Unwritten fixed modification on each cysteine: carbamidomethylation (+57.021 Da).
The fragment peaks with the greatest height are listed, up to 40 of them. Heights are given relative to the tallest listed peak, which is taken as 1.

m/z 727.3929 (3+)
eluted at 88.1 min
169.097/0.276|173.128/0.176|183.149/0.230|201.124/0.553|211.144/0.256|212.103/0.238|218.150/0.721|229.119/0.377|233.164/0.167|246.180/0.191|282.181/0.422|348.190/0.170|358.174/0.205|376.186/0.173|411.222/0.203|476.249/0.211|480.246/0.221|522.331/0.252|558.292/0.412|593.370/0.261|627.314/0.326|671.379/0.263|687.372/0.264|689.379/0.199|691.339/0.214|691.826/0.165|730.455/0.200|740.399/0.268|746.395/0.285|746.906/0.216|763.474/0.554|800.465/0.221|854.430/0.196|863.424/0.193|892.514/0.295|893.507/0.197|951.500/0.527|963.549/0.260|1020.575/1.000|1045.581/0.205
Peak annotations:
246.180	y2 +VK
522.331	y4 +YI
593.370	y5 +A
763.474	y7 +GI
892.514	y8 +E
963.549	y9 +A
1020.575	y10 +G
746.395	y14 2+
229.119	b2 +EV
376.186	b3 +F
689.379	b6 +LSL
358.174	b3-H2O
558.292	b5-H2O
671.379	b6-H2O
201.124	a2
348.190	a3
183.149	internal LP-CO
211.144	internal LP
Proposed peptide: EVFLSLPCTLGAEGIAYIVK [almost certain, 99%]
Modifications: only the fixed ones; Formula: C101H162N22O29S; Precursor error: -1.4 ppm; Matched intensity: 50%; Bond coverage: 10 of 19; From protein: L-lactate dehydrogenase (100118743, A0A7M7G2H1); Protein positions: 286-305; Organism: Nasonia vitripennis; Precursor neutral mass: 2179.157 Da

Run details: Source species: Nasonia vitripennis. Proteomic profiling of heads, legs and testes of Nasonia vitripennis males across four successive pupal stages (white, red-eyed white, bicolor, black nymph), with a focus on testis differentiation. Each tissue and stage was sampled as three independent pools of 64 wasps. The proteins underwent trypsin digestion. The data come from Q Exactive HF.